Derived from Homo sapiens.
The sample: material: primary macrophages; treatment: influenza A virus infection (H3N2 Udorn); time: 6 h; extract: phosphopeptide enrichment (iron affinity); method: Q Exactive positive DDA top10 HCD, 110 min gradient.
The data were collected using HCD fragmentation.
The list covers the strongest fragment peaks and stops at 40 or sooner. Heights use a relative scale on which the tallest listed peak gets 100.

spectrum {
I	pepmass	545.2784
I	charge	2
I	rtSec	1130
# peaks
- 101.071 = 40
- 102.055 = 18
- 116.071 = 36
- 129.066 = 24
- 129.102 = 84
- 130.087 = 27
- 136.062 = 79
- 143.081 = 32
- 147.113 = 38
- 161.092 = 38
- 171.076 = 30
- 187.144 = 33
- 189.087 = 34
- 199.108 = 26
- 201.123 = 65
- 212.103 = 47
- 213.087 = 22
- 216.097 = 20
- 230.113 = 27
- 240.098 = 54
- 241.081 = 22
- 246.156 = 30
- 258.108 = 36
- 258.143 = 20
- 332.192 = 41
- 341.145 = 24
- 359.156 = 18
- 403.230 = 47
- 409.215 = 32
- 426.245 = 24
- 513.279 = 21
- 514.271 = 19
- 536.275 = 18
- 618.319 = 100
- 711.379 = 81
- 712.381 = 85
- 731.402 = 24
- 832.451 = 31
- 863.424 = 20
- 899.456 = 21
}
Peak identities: 147.11 = y(1) +K, 332.19 = y(3) +GQ, 403.23 = y(4) +A, 618.32 = y(6) +SQ, 731.40 = y(7) +L, 832.45 = y(8) +T, 258.11 = b(2) +QE, 359.16 = b(3) +T, 129.10 = y(1)-H2O, 130.09 = y(1)-NH3, 258.14 = y(2)-NH3, 240.10 = b(2)-H2O, 241.08 = b(2)-NH3, 341.15 = b(3)-H2O, 101.07 = a(1), 230.11 = a(2), 536.28 = p-H2O^2, 102.06 = imm. E
Ranked matches:
- QETLSQAGQK (99%)
Mods: none; Monoisotopic mass: 1088.5462 Da; Precursor error: -3.6 ppm; Intensity explained: 45%; Backbone bonds with an ion: 6 of 9; Protein: Tumor protein D54 (TPD52L2, O43399); Residues: 130-139; Taxon: Homo sapiens; Measured neutral mass: 1088.542 Da; Residues the ladder does not order: Q1-E2, S5-Q6, G8-Q9